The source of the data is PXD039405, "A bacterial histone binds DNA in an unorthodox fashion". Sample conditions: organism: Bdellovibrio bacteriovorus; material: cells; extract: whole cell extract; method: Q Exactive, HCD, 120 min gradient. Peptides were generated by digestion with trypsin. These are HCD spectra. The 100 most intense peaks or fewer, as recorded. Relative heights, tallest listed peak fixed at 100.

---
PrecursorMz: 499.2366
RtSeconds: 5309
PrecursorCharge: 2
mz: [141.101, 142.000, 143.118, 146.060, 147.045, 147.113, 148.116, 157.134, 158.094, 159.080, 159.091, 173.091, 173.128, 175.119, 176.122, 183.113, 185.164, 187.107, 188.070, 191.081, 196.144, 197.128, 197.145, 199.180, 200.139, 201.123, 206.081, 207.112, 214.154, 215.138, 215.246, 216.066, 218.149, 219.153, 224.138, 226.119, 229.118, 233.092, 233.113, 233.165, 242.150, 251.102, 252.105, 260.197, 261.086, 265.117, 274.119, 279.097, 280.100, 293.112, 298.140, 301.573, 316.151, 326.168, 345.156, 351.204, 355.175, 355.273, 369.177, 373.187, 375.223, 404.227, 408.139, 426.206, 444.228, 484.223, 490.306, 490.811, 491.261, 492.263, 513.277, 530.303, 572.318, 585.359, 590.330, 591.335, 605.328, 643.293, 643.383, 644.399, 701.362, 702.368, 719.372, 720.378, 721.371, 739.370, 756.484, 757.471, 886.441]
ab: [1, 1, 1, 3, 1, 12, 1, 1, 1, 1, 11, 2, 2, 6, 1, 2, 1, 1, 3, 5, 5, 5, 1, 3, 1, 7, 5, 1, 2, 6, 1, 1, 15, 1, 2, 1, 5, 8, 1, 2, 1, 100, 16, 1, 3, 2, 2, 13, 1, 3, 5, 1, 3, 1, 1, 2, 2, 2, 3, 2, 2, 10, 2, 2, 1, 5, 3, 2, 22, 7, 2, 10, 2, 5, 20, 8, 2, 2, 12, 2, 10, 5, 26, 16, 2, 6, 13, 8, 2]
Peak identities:
m/z 147.11: y1
m/z 218.15: y2
m/z 404.23: y3
m/z 491.26: y4
m/z 590.33: y5
m/z 719.37: y6
m/z 279.10: b2
m/z 408.14: b3
m/z 200.14: y2-H2O
m/z 201.12: y2-NH3
m/z 572.32: y5-H2O
m/z 701.36: y6-H2O
m/z 261.09: b2-H2O
m/z 251.10: a2
m/z 187.11: int(VS)
m/z 229.12: int(EV)
m/z 265.12: int(YE-CO)
m/z 274.12: int(SW)
m/z 293.11: int(YE)
m/z 298.14: int(EVS-H2O)
m/z 316.15: int(EVS)
m/z 345.16: int(SWA)
m/z 355.18: int(VSW-H2O)
m/z 373.19: int(VSW)
m/z 159.09: W immonium
m/z 148.12: y1 13C
m/z 219.15: y2 13C
m/z 252.11: a2 13C
m/z 280.10: b2 13C
m/z 492.26: y4 13C
m/z 591.34: y5 13C
m/z 702.37: y6-H2O 13C
m/z 720.38: y6 13C
Ranking:
1. DYEVSWAK: 0.99
PTMs: none; Theoretical neutral mass: 996.4553 Da; Precursor error: +3.4 ppm; Residues the ladder does not order: D1-Y2